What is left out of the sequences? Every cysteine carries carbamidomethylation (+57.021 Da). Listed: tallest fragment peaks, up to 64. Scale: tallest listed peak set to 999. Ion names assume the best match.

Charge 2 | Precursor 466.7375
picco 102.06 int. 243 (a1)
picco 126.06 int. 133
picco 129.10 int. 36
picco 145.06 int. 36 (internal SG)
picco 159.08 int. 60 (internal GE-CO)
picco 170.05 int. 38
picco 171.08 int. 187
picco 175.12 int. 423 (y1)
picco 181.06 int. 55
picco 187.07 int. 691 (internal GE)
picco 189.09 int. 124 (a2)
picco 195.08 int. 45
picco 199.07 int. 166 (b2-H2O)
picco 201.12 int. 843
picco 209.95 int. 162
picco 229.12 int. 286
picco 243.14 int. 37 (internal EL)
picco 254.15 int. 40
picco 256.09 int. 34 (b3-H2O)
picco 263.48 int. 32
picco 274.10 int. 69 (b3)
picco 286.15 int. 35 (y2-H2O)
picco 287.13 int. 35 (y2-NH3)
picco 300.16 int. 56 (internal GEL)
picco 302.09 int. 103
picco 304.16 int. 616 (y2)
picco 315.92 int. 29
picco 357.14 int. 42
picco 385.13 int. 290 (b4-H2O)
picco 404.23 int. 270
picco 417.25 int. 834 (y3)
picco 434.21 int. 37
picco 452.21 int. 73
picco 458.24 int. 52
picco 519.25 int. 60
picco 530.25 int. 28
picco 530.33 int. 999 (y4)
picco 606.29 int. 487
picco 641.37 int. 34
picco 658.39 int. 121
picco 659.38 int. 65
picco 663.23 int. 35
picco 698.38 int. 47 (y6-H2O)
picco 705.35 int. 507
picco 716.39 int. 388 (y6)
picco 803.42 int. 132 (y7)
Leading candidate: ESGELIER
Posterior probability: 99%
Other candidates: n/a
Modified residues: none | Molecular formula: C38H65N11O16 | Theoretical neutral mass: 931.4611 Da | Mass error: -0.7 ppm | Cleavages seen: 7 of 7 | From protein: Ribonuclease J (rnj, A0A3S6QPX3) | Location: 499-506 | Neutral mass: 931.460 Da
Probably co-isolated: DIVSDTGAR (2+, m/z 467.23): 229.12 is b2, 404.23 is y4, 519.25 is y5, 530.25 is b5, 606.29 is y6, 705.35 is y7

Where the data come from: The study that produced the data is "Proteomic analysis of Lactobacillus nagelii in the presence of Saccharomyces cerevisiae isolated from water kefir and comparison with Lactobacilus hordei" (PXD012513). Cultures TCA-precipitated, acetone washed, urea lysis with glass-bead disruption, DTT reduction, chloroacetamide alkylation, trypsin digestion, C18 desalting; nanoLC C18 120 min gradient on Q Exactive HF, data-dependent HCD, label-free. Sample conditions: organism: Liquorilactobacillus hordei; strain: TMW 1.1822; material: whole culture cells; treatment: none (single culture); time: 10 hour; medium: water kefir medium. The digestion used trypsin. Peptides were fragmented with HCD and the spectra were recorded on Q Exactive HF.